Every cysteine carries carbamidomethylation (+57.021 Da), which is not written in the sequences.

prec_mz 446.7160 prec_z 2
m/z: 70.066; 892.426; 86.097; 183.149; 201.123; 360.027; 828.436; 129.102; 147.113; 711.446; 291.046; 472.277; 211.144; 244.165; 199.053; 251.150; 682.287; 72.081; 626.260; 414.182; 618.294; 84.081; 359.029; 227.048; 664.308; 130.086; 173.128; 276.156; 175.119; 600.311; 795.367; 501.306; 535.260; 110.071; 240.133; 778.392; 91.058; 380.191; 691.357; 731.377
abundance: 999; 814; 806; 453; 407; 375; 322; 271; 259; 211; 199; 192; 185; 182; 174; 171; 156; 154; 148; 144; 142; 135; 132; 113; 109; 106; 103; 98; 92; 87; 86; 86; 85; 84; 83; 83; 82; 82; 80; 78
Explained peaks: 70.066 [imm. P] | 84.081 [imm. K-NH3] | 86.097 [imm. L/I] | 129.102 [y1-H2O+] | 130.086 [y1-NH3+] | 147.113 [y1+] | 183.149 [a2+] | 211.144 [b2+] | 535.260 [y4+] | 618.294 [y5-CH4SO+] | 682.287 [y5+] | 731.377 [y6-CH4SO+] | 795.367 [y6+] | 892.426 [p+]
Possible sequences:
#1 PLM(+15.99)DCLK, likely

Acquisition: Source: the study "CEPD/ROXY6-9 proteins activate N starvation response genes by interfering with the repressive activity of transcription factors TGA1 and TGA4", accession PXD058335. The analysed material came from Arabidopsis thaliana. Sample details: strain: Col-0; material: root; treatment: biotin 150 µM, 1 h; extract: streptavidin pull-down of biotinylated proteins. Protease: trypsin. Measured on Q Exactive HF. Peaks come from MaxQuant's processed lists, in which most multiply charged fragments are given as 1+.